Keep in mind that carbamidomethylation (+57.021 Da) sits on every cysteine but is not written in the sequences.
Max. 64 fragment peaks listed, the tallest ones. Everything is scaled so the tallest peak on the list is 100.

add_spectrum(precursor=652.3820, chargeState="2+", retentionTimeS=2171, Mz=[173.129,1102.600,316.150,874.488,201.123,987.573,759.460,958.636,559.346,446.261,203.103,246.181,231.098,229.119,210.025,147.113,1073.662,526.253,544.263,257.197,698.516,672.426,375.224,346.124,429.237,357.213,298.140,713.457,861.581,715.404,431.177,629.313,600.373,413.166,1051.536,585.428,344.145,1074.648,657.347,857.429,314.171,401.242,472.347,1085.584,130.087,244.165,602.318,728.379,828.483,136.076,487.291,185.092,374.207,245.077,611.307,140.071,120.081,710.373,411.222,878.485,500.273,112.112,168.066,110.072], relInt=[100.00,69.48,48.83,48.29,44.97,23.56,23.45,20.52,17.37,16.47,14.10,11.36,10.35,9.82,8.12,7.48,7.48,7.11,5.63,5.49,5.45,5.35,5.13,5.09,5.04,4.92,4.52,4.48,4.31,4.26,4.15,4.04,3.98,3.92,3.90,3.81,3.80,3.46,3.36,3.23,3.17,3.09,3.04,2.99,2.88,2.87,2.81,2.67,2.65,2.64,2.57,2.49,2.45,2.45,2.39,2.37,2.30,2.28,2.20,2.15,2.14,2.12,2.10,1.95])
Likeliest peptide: TEDPYLLLLVK
Confidence: confident
Alternative assignments: -
PTMs: none | Formula: C62H102N12O18 | Intensity explained: 15% | Cleavages seen: 8 of 10 | Source protein: Eukaryotic ribosomal protein L18, putative (ACA1_326820, L8HM38) | Taxon: Acanthamoeba castellanii | Order not shown by the fragments: T1-E2
Fragment annotation: 958.636 y8; 203.103 a2; 246.181 y2; 231.098 b2; 147.113 y1; 1073.662 y9; 698.516 y6; 346.124 b3; 861.581 y7; 585.428 y5; 472.347 y4; 130.087 y1-NH3; 136.076 immonium Y
Apparently also in the isolation window: SLDLDSIIAEVK [z=2] - 201.123 b2; 316.150 b3; 375.224 y3; 429.237 b4; 446.261 y4; 544.263 b5; 559.346 y5; 672.426 y6; 759.460 y7; 874.488 y8; 987.573 y9; 1102.600 y10

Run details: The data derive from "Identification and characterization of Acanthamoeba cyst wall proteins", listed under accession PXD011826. The biological material was derived from Acanthamoeba castellanii str. Neff. Experimental condition: strain: Neff; material: purified mature cyst walls. The digestion used trypsin.